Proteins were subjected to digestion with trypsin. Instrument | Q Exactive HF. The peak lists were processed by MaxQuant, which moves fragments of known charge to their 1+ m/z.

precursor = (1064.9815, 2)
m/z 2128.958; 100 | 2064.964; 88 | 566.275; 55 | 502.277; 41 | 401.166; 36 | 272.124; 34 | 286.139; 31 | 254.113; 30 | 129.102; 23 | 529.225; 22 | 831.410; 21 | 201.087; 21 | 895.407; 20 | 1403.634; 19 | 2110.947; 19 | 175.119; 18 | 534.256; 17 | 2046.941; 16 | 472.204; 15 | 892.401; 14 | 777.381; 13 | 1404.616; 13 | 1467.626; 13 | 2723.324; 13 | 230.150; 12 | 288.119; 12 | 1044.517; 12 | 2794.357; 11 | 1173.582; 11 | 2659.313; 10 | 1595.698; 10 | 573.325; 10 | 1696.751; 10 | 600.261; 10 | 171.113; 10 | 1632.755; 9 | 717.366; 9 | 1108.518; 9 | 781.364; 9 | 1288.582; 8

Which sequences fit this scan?
GLDFTKDDENVNSQPFM[Oxidation]R (confidence 90%) / GLDFTKDDENVNSQP[Oxidation]FMR (confidence 5%)

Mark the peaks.
  171.113 b2
  175.119 y1
  286.139 b3
  502.277 y4-CH4SO
  534.256 b5
  566.275 y4
  717.366 y6-CH4SO
  777.381 b7
  781.364 y6
  831.410 y7-CH4SO
  892.401 b8
  895.407 y7
  1044.517 y9-CH4SO
  1108.518 y9
  1288.582 y11-CH4SO
  1467.626 y12
  1595.698 y13
  1632.755 y14-CH4SO
  1696.751 y14
  2128.958 parent

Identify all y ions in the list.
y1, y4, y6, y7, y9, y12, y13 and y14.

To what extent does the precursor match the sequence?
The theoretical m/z is 1064.9838, which gives an error of -2.2 ppm.

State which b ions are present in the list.
b2, b3, b5, b7 and b8.